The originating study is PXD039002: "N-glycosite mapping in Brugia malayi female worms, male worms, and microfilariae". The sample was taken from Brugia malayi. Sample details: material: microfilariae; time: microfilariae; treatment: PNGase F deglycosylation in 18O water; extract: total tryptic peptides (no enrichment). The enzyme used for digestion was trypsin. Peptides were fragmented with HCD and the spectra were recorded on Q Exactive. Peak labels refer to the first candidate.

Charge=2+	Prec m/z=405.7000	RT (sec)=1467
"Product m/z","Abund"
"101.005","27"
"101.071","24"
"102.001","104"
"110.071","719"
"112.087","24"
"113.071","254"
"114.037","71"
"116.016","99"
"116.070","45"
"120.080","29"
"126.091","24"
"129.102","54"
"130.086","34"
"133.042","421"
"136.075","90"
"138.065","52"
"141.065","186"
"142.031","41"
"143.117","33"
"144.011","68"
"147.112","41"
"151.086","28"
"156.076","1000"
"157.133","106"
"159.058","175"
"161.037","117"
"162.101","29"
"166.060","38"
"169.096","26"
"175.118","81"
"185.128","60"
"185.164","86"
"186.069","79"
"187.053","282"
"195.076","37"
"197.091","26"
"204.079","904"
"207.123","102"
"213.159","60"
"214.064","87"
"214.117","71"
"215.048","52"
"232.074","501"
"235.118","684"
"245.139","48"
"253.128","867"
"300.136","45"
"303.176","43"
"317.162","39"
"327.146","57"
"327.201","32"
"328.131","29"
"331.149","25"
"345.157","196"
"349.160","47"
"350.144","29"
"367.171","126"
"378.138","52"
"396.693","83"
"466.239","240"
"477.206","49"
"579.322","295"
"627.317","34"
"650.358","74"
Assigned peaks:
156.08,y(1)
253.13,y(2)
367.17,y(3)
466.24,y(4)
579.32,y(5)
650.36,y(6)
232.07,b(2)
345.16,b(3)
138.07,y(1)-H2O
235.12,y(2)-H2O
349.16,y(3)-H2O
350.14,y(3)-NH3
214.06,b(2)-H2O
327.15,b(3)-H2O
133.04,a(1)
204.08,a(2)
317.16,a(3)
396.69,prec-H2O++
157.13,int. AI-CO
185.13,int. AI
185.16,int. IV-CO
213.16,int. IV
214.12,int. VN
327.20,int. IVN
110.07,Imm-H
Leading candidate: C(+57.02)AIVNPH
Chance of being right: 99%
Mods: carbamidomethylation on C1; Formula: C34H55N11O10S; Calculated mass: 809.3854 Da; Error: +0.0 ppm; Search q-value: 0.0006; Neutral mass: 809.385 Da; Cleavage: one end was not made by the enzyme